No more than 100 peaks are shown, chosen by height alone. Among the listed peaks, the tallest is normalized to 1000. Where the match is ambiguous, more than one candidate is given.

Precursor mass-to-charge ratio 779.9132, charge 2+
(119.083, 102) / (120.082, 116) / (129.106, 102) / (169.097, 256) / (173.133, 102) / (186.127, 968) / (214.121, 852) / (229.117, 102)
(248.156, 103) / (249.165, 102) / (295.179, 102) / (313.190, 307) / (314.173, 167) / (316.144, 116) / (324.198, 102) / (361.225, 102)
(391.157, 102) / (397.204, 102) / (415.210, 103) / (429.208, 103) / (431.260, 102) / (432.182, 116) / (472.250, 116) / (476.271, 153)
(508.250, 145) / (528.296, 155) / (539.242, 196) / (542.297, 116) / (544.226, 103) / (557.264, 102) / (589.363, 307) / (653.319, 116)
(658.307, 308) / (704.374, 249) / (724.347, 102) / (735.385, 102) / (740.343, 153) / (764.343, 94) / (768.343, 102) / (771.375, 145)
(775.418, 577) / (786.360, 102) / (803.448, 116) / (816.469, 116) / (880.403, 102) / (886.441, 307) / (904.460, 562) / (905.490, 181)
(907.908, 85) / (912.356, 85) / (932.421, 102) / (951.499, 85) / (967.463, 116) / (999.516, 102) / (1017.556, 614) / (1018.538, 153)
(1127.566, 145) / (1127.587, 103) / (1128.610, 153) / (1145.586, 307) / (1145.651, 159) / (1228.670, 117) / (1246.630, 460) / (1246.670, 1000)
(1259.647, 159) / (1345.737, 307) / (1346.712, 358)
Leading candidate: NVVTQLEADLDITK [0.99]
Molecular formula: C67H115N17O25 | Mass error: -8.4 ppm | Backbone bonds with an ion: 10 of 13 | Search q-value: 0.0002 | Measured neutral mass: 1557.812 Da
Fragment assignments: 248.156 (y2), 476.271 (y4), 589.363 (y5), 704.374 (y6), 775.418 (y7), 904.460 (y8), 1017.556 (y9), 1145.586 (y10), 1246.670 (y11), 1345.737 (y12), 214.121 (b2), 313.190 (b3), 542.297 (b5), 886.441 (y8-H2O), 1127.587 (y10-H2O), 1228.670 (y11-H2O), 295.179 (b3-H2O), 397.204 (b4-NH3), 186.127 (a2), 314.173 (LEA internal)

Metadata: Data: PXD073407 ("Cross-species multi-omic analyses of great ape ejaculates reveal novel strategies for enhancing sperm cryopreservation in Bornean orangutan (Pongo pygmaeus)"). The study covers Pan troglodytes and Pongo pygmaeus. Experimental condition: material: sperm cells. Digestion of the proteins employed trypsin. MS instrument: Orbitrap Fusion.